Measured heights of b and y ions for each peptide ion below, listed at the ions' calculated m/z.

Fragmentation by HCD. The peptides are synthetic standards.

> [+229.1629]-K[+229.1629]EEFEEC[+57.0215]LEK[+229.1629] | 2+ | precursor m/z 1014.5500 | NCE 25
376.28 [100] [y1]
505.32 [27] [y2]
587.43 [42] [b1]
618.40 [12] [y3]
716.47 [38] [b2]
778.43 [43] [y4]
826.92 [24] [b9++]
845.51 [41] [b3]
907.48 [34] [y5]
1036.52 [14] [y6]
1121.62 [42] [b5]
1183.59 [33] [y7]
1250.67 [40] [b6]
1312.63 [28] [y8]
1441.67 [35] [y9]
1523.78 [20] [b8]
1652.82 [48] [b9]

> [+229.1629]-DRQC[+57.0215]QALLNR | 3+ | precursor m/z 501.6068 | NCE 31
175.12 [67] [y1]
251.15 [25] [b2++]
289.16 [17] [y2]
315.18 [25] [b3++]
345.20 [17] [b1]
395.20 [17] [b4++]
402.25 [33] [y3]
459.23 [17] [b5++]
494.75 [50] [b6++]
515.33 [42] [y4]
551.29 [100] [b7++]
579.81 [25] [y9++]
586.37 [50] [y5]
607.83 [67] [b8++]
664.85 [75] [b9++]
714.43 [17] [y6]
874.46 [8] [y7]
1002.51 [8] [y8]

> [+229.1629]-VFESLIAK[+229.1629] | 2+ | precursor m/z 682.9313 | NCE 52
329.24 [100] [b1]
376.28 [28] [y1]
447.31 [26] [y2]
476.31 [28] [b2]
560.40 [7] [y3]
605.35 [43] [b3]
673.48 [2] [y4]
692.38 [32] [b4]
760.51 [1] [y5]
805.47 [5] [b5]

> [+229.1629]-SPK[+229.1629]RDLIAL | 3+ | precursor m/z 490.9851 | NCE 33
132.10 [100] [y1]
203.14 [100] [y2]
386.26 [50] [b3++]

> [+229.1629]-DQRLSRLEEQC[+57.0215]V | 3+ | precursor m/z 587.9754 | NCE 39
118.09 [6] [y1]
278.12 [13] [y2]
315.18 [7] [b3++]
345.20 [100] [b1]
415.24 [1] [b5++]
473.26 [2] [b2]
493.29 [5] [b6++]
614.35 [2] [b8++]
678.88 [6] [b9++]
709.36 [9] [y11++]
742.90 [1] [b10++]
1133.56 [1] [y9]

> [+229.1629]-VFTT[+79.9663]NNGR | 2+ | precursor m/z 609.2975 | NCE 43
175.12 [100] [y1]
232.14 [13] [y2]
329.24 [88] [b1]
346.18 [13] [y3]
460.23 [18] [y4]
476.31 [51] [b2]
577.35 [12] [b3]

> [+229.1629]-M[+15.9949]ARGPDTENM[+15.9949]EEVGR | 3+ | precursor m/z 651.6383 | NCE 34
175.12 [14] [y1]
331.21 [29] [y3]
437.23 [100] [b6++]
460.25 [14] [y4]
1080.46 [14] [y9]

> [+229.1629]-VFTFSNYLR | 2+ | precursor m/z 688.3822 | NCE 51
175.12 [100] [y1]
288.20 [11] [y2]
329.24 [87] [b1]
451.27 [5] [y3]
476.31 [62] [b2]
565.31 [4] [y4]
577.35 [67] [b3]
724.42 [20] [b4]
799.41 [3] [y6]
811.46 [11] [b5]
900.46 [1] [y7]
925.50 [5] [b6]
1047.53 [2] [y8]

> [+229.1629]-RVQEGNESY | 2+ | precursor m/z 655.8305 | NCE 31
182.08 [24] [y1]
269.11 [26] [y2]
371.72 [16] [b4++]
386.27 [8] [b1]
400.23 [4] [b5++]
457.26 [23] [b6++]
485.34 [4] [b2]
521.78 [100] [b7++]
565.29 [78] [b8++]
569.22 [1] [y5]
613.40 [8] [b3]
698.26 [2] [y6]
742.44 [7] [b4]
799.46 [6] [b5]
913.51 [14] [b6]
1042.55 [19] [b7]
1129.58 [7] [b8]

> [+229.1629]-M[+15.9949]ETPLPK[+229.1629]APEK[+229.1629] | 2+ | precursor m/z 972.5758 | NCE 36
376.28 [27] [y1]
377.21 [8] [b1]
505.32 [2] [y2]
506.25 [15] [b2]
564.36 [47] [y6++]
602.37 [66] [y3]
607.30 [17] [b3]
620.91 [2] [y7++]
636.38 [3] [b7++]
669.43 [35] [y8++]
671.89 [4] [b8++]
673.41 [33] [y4]
719.96 [13] [y9++]
784.48 [6] [y10++]
817.43 [14] [b5]
1030.67 [6] [y5]
1127.72 [100] [y6]
1240.80 [8] [y7]
1271.74 [3] [b7]
1337.86 [51] [y8]
1342.78 [6] [b8]
1438.90 [11] [y9]
1567.95 [6] [y10]

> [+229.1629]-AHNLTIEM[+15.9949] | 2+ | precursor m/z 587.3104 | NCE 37
166.05 [55] [y1]
295.10 [13] [y2]
301.21 [18] [b1]
333.20 [53] [b4++]
383.72 [33] [b5++]
408.18 [3] [y3]
438.27 [63] [b2]
440.27 [3] [b6++]
504.79 [2] [b7++]
552.31 [100] [b3]
665.39 [57] [b4]
766.44 [63] [b5]
879.52 [12] [b6]
1008.57 [7] [b7]